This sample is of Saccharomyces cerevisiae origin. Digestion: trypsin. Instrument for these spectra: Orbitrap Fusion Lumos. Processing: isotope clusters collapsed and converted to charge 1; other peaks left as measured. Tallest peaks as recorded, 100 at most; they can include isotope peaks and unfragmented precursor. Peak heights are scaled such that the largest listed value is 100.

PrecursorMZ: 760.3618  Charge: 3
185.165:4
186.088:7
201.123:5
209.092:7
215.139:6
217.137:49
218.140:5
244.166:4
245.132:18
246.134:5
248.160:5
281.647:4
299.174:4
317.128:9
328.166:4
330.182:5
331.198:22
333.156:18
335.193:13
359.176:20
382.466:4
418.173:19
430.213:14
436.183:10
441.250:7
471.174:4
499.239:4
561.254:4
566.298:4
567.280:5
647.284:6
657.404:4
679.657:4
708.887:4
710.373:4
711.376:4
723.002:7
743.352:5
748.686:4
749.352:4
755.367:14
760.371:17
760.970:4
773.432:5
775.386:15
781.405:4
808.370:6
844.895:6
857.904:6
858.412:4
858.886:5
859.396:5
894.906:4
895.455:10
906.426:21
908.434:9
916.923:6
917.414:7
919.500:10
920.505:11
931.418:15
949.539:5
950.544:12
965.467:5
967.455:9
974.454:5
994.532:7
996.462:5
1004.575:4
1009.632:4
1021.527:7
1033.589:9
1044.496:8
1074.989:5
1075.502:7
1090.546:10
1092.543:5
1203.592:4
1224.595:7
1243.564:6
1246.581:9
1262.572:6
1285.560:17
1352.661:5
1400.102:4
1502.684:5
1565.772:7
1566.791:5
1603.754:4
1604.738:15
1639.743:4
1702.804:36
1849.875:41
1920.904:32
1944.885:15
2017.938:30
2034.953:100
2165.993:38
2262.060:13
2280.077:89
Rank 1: LMNAFVTIQNDVNAFIDSTK plus a calcium ion in place of two protons (+37.947 Da), site not determined - probable, 90%
From protein: DNA-directed RNA polymerase I subunit RPA190 (RPA190, P10964) | Location: 423-442 | Observed mass: 2278.064 Da
What each peak is:
2034.953	y18+
217.137	a2+
1849.875	y16+
2165.993	y19+
1702.804	y15+
1920.904	y17+
2017.938	y18-NH3+
359.176	b3+
245.132	b2+
333.156	internal NAF
1285.560	b11+
1944.885	b17+
430.213	b4+
335.193	y3+
895.455	y8+
317.128	internal MNA
994.532	y9+
186.088	internal NA
215.139	internal TI
916.923	y16-NH3++
1502.684	y13+
248.160	y2+
246.134	b2+ isotope
218.140	a2+ isotope
1074.989	y19-NH3++
201.123	internal VT
781.405	y7+
710.373	y6+